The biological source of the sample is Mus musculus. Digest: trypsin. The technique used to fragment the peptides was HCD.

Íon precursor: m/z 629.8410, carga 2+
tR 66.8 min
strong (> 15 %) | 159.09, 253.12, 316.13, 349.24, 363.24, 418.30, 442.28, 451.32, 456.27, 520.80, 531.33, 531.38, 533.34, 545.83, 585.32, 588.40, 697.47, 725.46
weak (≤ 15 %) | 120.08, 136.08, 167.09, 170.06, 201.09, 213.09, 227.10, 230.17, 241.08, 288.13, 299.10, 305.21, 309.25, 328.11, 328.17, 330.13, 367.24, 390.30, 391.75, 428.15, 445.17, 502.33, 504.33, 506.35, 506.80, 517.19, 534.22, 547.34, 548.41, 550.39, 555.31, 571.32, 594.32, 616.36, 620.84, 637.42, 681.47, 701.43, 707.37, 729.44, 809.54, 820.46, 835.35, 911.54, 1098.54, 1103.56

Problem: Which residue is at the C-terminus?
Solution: Alanine, A.

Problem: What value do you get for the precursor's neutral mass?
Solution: The m/z less the proton mass (1.00728), all multiplied by 2, is 1257.667 Da.

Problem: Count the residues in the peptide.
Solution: It has 8 residues.

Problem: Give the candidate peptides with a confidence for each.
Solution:
* [+304.2071]-LLGHWEEA | 0.99

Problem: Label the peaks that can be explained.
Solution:
mz,ion
159.09,immonium W
201.09,y2-H2O+
288.13,internal WE-CO
305.21,cleaved tag
316.13,internal WE
330.13,y3-H2O+
363.24,b4++
390.30,a1+
418.30,b1+
445.17,internal WEE
456.27,b5++
520.80,b6++
531.38,b2+
534.22,y4+
585.32,b7++
588.40,b3+
620.84,precursor-H2O++
697.47,a4+
725.46,b4+
911.54,b5+

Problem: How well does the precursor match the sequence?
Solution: m/z (calc) = 629.8412; error = -0.3 ppm.

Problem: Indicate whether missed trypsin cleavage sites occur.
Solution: None present.

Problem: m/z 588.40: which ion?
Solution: m/z 588.40, ion b3+, the first 3 residues (LLG), charge 1+.